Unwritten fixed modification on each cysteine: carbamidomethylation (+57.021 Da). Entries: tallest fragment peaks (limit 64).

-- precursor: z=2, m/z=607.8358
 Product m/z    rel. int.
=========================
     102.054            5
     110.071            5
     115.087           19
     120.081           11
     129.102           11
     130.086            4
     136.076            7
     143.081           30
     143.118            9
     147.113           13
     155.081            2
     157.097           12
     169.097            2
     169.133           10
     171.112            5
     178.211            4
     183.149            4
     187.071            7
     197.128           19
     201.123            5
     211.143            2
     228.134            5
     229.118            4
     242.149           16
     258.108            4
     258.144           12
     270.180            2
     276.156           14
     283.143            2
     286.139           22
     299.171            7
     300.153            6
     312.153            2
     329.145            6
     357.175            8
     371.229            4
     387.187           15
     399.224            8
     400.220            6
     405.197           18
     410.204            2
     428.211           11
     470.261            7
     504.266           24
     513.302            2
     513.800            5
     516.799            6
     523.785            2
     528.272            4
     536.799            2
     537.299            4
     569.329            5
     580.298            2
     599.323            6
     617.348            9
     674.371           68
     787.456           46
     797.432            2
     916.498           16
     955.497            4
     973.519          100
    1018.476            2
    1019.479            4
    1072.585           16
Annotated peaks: 147.11: y1; 276.16: y2; 405.20: y3; 504.27: y4; 617.35: y5; 674.37: y6; 787.46: y7; 916.50: y8; 973.52: y9; 1072.59: y10; 536.80: y10++; 143.08: b2; 242.15: b3; 299.17: b4; 428.21: b5; 129.10: y1-H2O; 130.09: y1-NH3; 258.14: y2-H2O; 387.19: y3-H2O; 410.20: b5-H2O; 115.09: a2; 400.22: a5; 599.32: precursor-NH3++; 143.12: internal AV-CO; 157.10: internal VG; 171.11: internal AV; 187.07: internal GE; 201.12: internal VE-CO; 228.13: internal AVG; 229.12: internal VE; 270.18: internal GLV; 286.14: internal VGE; 300.15: internal GEI; 357.18: internal AVGE; 399.22: internal VGEI; 102.05: imm. E
Candidates, best first:
1) AAVGEIGLVEEK (prob. 99%)
Chemical formula: C53H91N13O19
Theoretical neutral mass: 1213.6554 Da
Error: +1.3 ppm
Explained intensity: 81%
Cleavages seen: 10 of 11

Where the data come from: Conditions of this sample: run type: standard; material: synthetic tryptic peptide pool. Spectra were acquired by HCD fragmentation; the instrument was Orbitrap Fusion ETD. Origin: chemical peptide synthesis.